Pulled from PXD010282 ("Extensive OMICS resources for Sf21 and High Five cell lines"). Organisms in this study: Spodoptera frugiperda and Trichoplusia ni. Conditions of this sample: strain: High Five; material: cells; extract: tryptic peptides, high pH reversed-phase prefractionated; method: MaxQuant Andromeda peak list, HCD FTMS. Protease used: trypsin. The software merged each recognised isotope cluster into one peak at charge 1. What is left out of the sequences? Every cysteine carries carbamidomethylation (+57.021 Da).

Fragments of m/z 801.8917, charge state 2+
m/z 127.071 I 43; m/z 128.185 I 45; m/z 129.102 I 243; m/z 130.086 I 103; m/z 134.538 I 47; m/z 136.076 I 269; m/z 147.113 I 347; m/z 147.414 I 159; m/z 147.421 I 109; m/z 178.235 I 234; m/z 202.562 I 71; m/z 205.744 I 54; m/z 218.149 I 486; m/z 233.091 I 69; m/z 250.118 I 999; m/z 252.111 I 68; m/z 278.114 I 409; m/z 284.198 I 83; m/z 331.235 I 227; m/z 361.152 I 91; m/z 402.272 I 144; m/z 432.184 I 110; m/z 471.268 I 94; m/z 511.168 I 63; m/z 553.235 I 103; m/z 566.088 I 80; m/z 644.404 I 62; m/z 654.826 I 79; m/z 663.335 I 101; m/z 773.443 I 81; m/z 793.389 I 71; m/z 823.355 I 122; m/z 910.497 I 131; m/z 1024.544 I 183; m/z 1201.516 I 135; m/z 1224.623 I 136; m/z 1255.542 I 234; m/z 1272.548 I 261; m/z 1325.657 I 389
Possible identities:
1) NYTAENHELEALAK [99%]
Modified residues: none | Matched intensity: 76% | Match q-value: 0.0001 | Source protein: Ferritin light chain (Fer2LCH, A0A7E5WUT2) | Position in protein: 134-147 | Organism: Trichoplusia ni | Precursor neutral mass: 1601.769 Da
Explained peaks: 250.118 a2 | 218.149 y2 | 278.114 b2 | 1325.657 y12 | 147.113 y1 | 136.076 imm(Y) | 1272.548 b11 | 129.102 y1-18 | 331.235 y3 | 1024.544 y9 | 402.272 y4 | 1224.623 y11 | 1201.516 b10 | 910.497 y8 | 432.184 b4-18 | 130.086 y1-17 | 663.335 y12^2 | 361.152 b3-18 | 773.443 y7 | 654.826 y12-17^2 | 793.389 prec-17^2 | 252.111 int(NH) | 644.404 y6